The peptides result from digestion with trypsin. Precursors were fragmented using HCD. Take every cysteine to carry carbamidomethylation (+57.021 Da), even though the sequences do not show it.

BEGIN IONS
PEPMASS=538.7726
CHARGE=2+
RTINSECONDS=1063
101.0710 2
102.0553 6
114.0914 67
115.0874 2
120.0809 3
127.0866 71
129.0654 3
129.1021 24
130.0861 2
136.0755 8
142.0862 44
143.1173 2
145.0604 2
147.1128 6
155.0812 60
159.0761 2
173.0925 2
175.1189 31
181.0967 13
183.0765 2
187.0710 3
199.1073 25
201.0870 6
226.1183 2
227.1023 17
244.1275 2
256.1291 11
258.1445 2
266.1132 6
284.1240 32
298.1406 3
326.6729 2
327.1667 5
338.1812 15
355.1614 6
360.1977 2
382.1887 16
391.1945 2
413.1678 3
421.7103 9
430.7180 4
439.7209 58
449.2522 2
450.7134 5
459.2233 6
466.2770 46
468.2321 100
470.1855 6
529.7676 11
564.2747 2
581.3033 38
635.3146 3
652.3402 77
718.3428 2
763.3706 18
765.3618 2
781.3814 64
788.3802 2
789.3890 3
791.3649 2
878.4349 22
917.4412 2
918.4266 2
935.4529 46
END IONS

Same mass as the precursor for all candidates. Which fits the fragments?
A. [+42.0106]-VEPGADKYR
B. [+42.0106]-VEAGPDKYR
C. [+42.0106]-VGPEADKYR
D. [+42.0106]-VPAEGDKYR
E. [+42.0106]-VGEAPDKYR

(C)
Matched b and y ion counts: 9 for A, 7 for B, 14 for C, 7 for D and 10 for E.

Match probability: 99%
Peak labels: y8²⁺ 468.2321; y5 652.3402; int. GP-CO 127.0866; a1 114.0914; y6 781.3814; int. GP 155.0812; y7²⁺ 439.7209; y3 466.2770; y8 935.4529; b1 142.0862; y4 581.3033; int. GPE 284.1240; y1 175.1189; b2 199.1073; y7 878.4349; y6-H2O 763.3706; int. PE 227.1023; y6-H2O²⁺ 382.1887; y2 338.1812; b2-H2O 181.0967; prec-H2O²⁺ 529.7676; imm Y 136.0755; imm E 102.0553; y8-H2O²⁺ 459.2233; int. GPEA 355.1614; int. GPE-H2O 266.1132; int. EA 201.0870; y7-H2O²⁺ 430.7180; int. AD 187.0710; y5-NH3 635.3146; int. PEA 298.1406; int. PEAD 413.1678; int. EA-CO 173.0925; y6²⁺ 391.1945; y4-NH3 564.2747; int. EA-H2O 183.0765; int. AD-CO 159.0761; int. DK 244.1275; y3-NH3 449.2522; y8-NH3 918.4266; y5²⁺ 326.6729; y8-H2O 917.4412